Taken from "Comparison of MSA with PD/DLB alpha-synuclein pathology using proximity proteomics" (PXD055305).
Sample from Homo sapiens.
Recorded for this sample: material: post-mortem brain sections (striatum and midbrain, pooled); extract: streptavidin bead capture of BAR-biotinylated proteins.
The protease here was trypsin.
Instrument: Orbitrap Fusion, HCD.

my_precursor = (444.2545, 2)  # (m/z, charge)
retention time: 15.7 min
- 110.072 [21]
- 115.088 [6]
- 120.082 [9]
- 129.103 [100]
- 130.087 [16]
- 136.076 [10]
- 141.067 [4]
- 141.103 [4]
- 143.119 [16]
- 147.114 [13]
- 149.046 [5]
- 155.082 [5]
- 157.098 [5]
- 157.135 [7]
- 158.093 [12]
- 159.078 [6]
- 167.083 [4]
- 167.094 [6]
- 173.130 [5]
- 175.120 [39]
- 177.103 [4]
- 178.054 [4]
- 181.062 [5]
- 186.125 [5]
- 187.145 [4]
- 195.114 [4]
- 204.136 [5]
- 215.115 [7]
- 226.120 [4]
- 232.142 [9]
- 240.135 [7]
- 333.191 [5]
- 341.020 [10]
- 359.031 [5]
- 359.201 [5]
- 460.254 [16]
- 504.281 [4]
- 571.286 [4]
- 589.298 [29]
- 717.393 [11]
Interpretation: GLKEVE[+57.0215]R (confidence 70%)
Fragment matches: y(1) 175.120, y(4) 589.298, a(2) 143.119, y(3) 460.254, y(1)-NH3 158.093, y(5) 717.393, y(5)++ 359.201, y(4)-H2O 571.286